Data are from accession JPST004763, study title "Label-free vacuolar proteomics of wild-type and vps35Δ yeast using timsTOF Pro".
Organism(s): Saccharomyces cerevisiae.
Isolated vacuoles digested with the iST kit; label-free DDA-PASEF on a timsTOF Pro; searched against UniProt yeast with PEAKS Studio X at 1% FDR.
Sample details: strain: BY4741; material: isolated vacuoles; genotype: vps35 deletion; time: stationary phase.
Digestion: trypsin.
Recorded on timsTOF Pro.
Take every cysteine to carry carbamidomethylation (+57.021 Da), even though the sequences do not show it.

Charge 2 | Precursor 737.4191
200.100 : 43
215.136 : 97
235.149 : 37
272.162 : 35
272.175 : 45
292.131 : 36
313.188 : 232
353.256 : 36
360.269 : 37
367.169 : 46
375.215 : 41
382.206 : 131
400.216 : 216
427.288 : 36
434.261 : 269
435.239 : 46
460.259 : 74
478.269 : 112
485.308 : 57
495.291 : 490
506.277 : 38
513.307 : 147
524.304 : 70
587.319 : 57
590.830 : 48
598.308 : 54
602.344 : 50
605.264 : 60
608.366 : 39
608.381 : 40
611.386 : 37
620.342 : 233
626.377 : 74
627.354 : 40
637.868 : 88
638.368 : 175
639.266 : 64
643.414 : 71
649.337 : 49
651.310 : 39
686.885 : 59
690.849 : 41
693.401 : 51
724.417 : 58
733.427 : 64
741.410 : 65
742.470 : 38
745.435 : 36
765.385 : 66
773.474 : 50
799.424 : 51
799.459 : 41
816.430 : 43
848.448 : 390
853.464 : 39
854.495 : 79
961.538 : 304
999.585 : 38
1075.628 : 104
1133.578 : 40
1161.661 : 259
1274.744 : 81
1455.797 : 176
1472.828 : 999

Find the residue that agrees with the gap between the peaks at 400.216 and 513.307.
Gap: 113.091 | Match: leucine or isoleucine (L/I) | Residue mass: 113.084

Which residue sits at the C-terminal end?
The residue is lysine (K).

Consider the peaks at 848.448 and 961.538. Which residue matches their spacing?
Measured gap 113.090 versus residue mass 113.084: a match to leucine or isoleucine (L/I).

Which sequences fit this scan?
AQISIIDIWSISK
Conf.: firm

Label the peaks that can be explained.
b2 at 200.100, b3 at 313.188, b4-H2O at 382.206, b4 at 400.216, y4 at 434.261, a5 at 485.308, b5-H2O at 495.291, b5 at 513.307, b6-H2O at 608.381, y5 at 620.342, b6 at 626.377, y11++ at 637.868, y6 at 733.427, b7 at 741.410, y7 at 848.448, b8 at 854.495, y8 at 961.538, y10 at 1161.661, y11 at 1274.744

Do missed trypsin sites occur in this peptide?
No missed sites.